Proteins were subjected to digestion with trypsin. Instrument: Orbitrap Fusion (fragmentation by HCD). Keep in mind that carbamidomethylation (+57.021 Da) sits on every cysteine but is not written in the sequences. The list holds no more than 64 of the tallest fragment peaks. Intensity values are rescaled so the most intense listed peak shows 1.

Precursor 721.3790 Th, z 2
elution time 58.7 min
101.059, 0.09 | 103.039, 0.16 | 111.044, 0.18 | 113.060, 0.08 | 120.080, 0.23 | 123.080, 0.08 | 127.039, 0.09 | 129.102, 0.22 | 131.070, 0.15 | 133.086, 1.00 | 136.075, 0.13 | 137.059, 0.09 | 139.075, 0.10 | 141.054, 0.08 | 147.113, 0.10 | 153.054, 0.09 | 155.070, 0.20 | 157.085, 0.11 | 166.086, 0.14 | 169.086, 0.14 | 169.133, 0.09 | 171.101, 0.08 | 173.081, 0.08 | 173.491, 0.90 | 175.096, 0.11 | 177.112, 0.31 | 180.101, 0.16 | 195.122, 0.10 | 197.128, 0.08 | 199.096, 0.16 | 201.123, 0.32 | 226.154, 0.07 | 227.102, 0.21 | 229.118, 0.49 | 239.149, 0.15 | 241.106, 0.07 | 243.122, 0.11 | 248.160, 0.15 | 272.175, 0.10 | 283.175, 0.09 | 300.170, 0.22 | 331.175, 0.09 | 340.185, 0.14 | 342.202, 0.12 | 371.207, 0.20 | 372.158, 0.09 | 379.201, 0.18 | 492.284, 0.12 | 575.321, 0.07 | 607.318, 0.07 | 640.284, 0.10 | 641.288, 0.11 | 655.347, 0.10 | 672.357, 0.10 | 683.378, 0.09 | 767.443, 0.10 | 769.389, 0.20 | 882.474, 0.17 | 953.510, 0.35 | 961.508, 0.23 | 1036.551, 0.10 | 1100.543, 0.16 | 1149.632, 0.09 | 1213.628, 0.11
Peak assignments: 147.113 = y1 +K | 248.160 = y2 +T | 379.201 = y3 +M | 492.284 = y4 +L | 655.347 = y5 +Y | 769.389 = y6 +N | 882.474 = y7 +L | 953.510 = y8 +A | 1100.543 = y9 +M[Oxidation] | 1213.628 = y10 +L | 607.318 = y10 2+ | 229.118 = b2 +VE | 342.202 = b3 +L | 129.102 = y1-H2O | 1036.551 = y9-CH4SO | 1149.632 = y10-CH4SO | 575.321 = y10-CH4SO 2+ | 201.123 = a2 | 136.075 = immonium Y
Best hit: VELM[Oxidation]ALNYLMTK (0.99)
Elemental formula: C64H108N14O19S2; Calculated mass: 1440.7357 Da; Intensity explained: 31%; Bonds covered: 10 of 11; Measured neutral mass: 1440.743 Da